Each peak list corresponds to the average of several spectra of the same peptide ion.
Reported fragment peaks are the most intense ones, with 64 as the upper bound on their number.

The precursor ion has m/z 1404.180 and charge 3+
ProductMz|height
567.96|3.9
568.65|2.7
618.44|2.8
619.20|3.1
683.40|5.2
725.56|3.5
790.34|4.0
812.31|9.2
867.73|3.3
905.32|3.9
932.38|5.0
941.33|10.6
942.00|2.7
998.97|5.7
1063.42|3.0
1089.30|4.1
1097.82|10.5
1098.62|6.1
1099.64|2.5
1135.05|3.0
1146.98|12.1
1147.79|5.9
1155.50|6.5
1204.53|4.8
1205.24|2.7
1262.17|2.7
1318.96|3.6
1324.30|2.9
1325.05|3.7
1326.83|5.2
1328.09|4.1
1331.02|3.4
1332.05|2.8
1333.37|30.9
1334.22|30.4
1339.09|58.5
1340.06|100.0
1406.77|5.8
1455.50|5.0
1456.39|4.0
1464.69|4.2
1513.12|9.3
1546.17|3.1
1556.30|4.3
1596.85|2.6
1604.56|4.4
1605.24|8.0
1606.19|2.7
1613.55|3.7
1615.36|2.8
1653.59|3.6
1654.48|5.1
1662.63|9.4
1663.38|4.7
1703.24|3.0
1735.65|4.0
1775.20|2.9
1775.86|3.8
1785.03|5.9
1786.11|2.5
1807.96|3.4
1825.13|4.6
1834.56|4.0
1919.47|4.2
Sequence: [Dimethyl]-GMDVDEDDS[Phospho]DDDEEEDSEDEEEEET[Phospho]PK[Acetyl]KPEPINK[Acetyl]
Confidence in the match: about even
Lower-ranked matches: [Dimethyl]-GMDVDEDDS[Phospho]DDDEEEDS[Phospho]EDEEEEETPK[Acetyl]KPEPINK[Acetyl] [less likely]; [Dimethyl]-GMDVDEDDSDDDEEEDS[Phospho]EDEEEEET[Phospho]PK[Acetyl]KPEPINK[Acetyl] [less likely]; [Dimethyl]-GMDVDEDDSDDDEEEDS[Phospho]EDEEEEET[Phospho]PK[Acetyl]K[Acetyl]PEPINK [less likely]
Too few site-determining ions to place the modification firmly.
Annotated peaks, taking the likeliest candidate: 567.96 y(9)(2+); 790.34 b(7); 905.32 b(8); 1089.30 b(10)-H3PO4; 1097.82 y(18)-H3PO4(2+); 1146.98 y(18)(2+) or y(28)-H3PO4(3+); 1333.37 y(21)(2+); 1653.59 y(26)(2+); 1662.63 y(27)-H3PO4(2+); 1785.03 b(29)(2+); 1919.47 b(16)

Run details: Sample from Arabidopsis thaliana. Fragmentation | CID. Fragment masses are of low resolution, good to about 0.5 m/z.